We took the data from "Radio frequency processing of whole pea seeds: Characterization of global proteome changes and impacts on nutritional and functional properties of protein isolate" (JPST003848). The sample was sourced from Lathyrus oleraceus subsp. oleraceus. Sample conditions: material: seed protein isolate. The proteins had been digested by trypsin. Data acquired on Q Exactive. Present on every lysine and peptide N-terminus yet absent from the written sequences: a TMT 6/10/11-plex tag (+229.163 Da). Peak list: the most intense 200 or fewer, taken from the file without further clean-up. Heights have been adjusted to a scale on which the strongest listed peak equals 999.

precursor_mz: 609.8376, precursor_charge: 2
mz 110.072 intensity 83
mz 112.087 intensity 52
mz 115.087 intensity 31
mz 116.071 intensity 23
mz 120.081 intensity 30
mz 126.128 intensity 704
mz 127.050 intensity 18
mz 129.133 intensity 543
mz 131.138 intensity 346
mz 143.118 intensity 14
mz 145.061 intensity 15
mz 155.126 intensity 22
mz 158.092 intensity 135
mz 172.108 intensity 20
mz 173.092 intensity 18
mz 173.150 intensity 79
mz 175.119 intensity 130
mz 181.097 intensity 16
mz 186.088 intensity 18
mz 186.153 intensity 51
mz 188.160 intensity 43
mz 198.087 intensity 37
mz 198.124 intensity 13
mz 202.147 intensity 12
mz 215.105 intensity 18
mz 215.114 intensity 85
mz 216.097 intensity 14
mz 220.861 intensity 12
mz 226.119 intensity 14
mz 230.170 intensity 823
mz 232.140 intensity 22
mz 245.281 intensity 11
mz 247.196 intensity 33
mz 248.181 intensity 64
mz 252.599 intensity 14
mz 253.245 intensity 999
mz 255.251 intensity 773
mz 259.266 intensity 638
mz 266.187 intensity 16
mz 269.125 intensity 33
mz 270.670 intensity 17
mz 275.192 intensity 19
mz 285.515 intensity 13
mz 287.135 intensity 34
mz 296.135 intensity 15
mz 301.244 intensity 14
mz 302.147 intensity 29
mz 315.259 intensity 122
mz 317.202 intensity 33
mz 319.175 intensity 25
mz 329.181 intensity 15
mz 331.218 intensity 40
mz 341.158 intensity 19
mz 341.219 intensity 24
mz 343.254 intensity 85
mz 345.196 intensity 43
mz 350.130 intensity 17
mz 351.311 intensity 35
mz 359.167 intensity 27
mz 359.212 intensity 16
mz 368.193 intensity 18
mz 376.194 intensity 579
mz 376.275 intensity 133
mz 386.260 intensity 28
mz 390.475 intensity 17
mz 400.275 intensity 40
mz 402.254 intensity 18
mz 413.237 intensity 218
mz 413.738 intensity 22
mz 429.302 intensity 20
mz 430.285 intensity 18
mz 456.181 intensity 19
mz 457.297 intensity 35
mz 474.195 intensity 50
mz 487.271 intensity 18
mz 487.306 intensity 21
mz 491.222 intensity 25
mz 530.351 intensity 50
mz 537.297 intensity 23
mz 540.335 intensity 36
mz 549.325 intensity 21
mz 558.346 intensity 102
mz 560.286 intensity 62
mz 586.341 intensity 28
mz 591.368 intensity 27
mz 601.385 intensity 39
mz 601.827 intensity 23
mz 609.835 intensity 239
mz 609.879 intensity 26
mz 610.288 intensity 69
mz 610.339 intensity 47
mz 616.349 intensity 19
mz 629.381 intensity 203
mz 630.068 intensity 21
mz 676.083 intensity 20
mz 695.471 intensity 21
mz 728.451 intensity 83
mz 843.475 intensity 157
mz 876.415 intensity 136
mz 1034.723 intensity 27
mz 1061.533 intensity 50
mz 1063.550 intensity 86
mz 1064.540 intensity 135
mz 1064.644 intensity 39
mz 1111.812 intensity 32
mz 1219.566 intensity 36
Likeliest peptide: LGGTAVDGSGR 0.99
Mods: only the fixed ones; Formula: C47[13C]4H88N15[15N]O18; Bonds covered: 10 of 10; Observed mass: 1217.661 Da; Order not fixed by the main ion series: none
Identified fragments:
m/z 175.119: y1
m/z 232.140: y2
m/z 319.175: y3
m/z 376.194: y4
m/z 491.222: y5
m/z 876.415: y10
m/z 343.254: b1
m/z 400.275: b2
m/z 457.297: b3
m/z 558.346: b4
m/z 629.381: b5
m/z 728.451: b6
m/z 843.475: b7
m/z 158.092: y1-17
m/z 215.114: y2-17
m/z 302.147: y3-17
m/z 359.167: y4-17
m/z 474.195: y5-17
m/z 287.135: y6-17^2+
m/z 540.335: b4-18
m/z 315.259: a1
m/z 429.302: a3
m/z 530.351: a4
m/z 601.385: a5
m/z 609.835: precursor^2+
m/z 198.087: int. GGT-18
m/z 216.097: int. GGT
m/z 329.181: int. GTAV
m/z 112.087: immonium R-17
m/z 230.170: intact tag
m/z 126.128: tag reporter
m/z 129.133: tag reporter
m/z 131.138: tag reporter
m/z 610.339: precursor^2+ M+1